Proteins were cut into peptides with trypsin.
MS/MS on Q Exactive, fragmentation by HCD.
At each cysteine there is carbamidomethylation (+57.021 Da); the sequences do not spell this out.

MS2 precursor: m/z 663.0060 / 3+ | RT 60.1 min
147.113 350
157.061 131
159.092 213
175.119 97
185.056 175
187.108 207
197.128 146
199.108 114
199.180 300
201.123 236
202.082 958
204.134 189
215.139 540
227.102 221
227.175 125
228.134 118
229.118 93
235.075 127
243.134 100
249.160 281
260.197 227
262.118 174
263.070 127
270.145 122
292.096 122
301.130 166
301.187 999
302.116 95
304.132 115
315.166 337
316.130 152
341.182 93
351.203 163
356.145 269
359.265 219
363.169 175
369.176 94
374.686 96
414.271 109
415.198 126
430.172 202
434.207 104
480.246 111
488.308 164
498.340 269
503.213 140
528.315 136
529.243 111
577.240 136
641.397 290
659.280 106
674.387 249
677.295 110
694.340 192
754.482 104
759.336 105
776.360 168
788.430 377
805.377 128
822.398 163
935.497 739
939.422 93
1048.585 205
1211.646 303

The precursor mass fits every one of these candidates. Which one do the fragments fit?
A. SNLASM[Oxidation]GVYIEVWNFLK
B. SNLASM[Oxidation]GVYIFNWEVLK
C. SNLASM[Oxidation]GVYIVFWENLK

Answer: B

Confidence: almost certain
Fragment matches: {"147.11": "y1", "159.09": "W immonium", "185.06": "b2-NH3", "202.08": "b2", "260.20": "y2", "292.10": "internal SM[Oxidation]G", "304.13": "internal M[Oxidation]GV", "315.17": "b3", "359.27": "y3", "369.18": "b4-NH3", "415.20": "internal WEV", "430.17": "internal NWE", "488.31": "y4", "529.24": "internal NWEV", "577.24": "internal FNWE", "659.28": "b7-H2O", "674.39": "y5", "677.30": "b7", "759.34": "b8-NH3", "776.36": "b8", "788.43": "y6", "935.50": "y7", "939.42": "b9", "1048.59": "y8", "1211.65": "y9"}